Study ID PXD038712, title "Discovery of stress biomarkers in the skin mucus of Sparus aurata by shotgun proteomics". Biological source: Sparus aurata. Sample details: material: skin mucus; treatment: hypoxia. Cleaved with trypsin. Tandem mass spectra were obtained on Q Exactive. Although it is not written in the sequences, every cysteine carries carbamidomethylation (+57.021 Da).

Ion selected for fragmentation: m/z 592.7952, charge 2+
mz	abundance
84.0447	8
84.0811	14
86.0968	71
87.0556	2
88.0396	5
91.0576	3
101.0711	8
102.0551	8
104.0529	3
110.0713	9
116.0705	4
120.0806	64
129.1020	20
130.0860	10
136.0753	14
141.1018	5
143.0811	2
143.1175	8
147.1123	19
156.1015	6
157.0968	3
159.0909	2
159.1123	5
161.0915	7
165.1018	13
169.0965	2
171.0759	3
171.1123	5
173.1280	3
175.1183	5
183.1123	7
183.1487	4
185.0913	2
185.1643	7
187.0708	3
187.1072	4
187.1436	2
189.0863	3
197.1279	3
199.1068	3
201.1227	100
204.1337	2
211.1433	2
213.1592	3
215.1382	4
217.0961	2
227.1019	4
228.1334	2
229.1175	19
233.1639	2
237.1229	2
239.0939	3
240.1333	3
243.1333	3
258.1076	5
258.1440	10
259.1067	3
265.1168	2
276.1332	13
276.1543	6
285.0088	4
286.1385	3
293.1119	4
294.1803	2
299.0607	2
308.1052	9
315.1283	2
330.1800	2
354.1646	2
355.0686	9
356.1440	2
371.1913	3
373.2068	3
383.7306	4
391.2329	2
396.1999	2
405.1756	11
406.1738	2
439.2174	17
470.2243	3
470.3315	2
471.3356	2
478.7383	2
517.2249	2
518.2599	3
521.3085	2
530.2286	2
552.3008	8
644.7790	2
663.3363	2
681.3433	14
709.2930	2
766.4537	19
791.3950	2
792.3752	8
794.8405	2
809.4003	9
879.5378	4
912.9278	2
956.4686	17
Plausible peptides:
* DIFQEIYEK (0.99)
Modifications: none
Formula: C55H81N11O18
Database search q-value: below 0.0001
Protein: Isocitrate dehydrogenase [NADP] (IDH1, A0A671YFF8)
Position in protein: 230-238
Organism: Sparus aurata
Interpreted peaks: {"84.0447": "imm E-H2O", "84.0811": "imm K-NH3", "86.0968": "imm L/I", "88.0396": "a1", "101.0711": "imm Q", "102.0551": "imm E", "120.0806": "imm F", "129.1020": "y1-H2O", "130.0860": "y1-NH3", "136.0753": "imm Y", "147.1123": "y1", "201.1227": "a2", "215.1382": "int. EI-CO", "229.1175": "b2", "243.1333": "int. EI", "258.1076": "int. QE", "258.1440": "y2-H2O", "265.1168": "int. YE-CO", "276.1332": "int. FQ", "276.1543": "y2", "293.1119": "int. YE", "371.1913": "int. QEI", "396.1999": "y6-H2O^2", "405.1756": "int. FQE", "439.2174": "y3", "470.2243": "y7-NH3^2", "478.7383": "y7^2", "518.2599": "int. IFQE", "552.3008": "y4", "663.3363": "y5-H2O", "681.3433": "y5", "791.3950": "y6-H2O", "792.3752": "y6-NH3", "809.4003": "y6", "956.4686": "y7"}